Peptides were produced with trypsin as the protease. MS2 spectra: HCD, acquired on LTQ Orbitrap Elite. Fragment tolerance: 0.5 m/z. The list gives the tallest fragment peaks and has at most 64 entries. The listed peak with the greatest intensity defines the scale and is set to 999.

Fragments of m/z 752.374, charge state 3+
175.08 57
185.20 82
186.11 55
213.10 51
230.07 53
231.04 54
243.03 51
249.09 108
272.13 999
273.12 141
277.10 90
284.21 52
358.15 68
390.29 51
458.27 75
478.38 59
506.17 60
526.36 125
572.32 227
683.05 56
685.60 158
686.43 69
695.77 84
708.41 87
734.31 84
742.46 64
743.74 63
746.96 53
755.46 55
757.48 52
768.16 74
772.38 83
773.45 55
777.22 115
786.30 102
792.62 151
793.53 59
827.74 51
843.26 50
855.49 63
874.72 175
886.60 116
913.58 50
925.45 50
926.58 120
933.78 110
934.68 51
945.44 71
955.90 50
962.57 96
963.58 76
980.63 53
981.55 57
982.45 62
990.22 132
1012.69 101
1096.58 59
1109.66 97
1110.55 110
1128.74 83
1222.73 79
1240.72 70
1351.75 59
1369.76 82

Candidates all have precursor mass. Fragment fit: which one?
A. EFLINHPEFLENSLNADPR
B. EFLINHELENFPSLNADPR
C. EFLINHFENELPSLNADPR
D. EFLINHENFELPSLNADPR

(A)

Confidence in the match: confident, 99%
Identified fragments:
  272.13 y2
  572.32 y5
  685.60 b11(2+) or y6
  990.22 y17(2+)
  886.60 y8
  1110.55 y10-H2O or b9-NH3
  933.78 y16(2+)
  249.09 a2
  786.30 b13(2+)
  1109.66 b9-H2O
  962.57 b8-H2O
  277.10 b2
  1128.74 y10
  772.38 y7
  1369.76 b11
  1222.73 b10-H2O
  458.27 y4
  1240.72 b10
  1351.75 b11-H2O
  175.08 y1
  755.46 y7-NH3
  980.63 b8
  390.29 b3